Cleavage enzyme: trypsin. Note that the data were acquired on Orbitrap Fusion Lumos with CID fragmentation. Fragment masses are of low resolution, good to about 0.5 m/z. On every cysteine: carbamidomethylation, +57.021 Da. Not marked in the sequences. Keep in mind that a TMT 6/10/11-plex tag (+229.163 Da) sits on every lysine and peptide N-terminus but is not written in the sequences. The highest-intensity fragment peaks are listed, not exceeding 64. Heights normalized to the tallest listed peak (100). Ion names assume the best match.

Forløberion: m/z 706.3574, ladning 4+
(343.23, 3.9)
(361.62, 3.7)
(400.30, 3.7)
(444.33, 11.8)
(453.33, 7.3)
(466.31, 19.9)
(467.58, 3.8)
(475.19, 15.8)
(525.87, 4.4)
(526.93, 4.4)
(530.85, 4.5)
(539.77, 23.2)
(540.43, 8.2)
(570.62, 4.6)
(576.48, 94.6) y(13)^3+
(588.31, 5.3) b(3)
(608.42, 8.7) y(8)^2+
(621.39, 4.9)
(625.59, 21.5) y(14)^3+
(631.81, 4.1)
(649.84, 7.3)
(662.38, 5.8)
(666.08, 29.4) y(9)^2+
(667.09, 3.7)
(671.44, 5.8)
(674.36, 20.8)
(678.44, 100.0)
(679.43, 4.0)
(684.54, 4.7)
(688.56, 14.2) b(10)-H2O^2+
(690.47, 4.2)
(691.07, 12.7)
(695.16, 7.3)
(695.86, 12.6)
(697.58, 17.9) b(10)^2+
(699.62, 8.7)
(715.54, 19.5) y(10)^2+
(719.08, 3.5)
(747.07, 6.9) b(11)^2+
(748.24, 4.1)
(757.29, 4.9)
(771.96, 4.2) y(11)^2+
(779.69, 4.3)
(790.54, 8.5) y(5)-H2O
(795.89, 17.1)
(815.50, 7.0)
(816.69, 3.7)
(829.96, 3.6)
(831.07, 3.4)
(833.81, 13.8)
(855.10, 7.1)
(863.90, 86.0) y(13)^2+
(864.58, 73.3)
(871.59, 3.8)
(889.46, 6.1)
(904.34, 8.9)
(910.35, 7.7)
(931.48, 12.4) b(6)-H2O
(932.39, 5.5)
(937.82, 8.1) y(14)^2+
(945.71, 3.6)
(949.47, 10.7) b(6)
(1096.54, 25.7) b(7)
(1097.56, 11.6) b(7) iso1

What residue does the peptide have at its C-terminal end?
Lysine [K].

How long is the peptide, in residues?
20 amino acid residues.

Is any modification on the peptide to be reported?
No modification to report.

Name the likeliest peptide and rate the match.
MQVCNSFPSLVDYFPGTHHK [99%]

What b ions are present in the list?
b3, b6, b7, b10 and b11.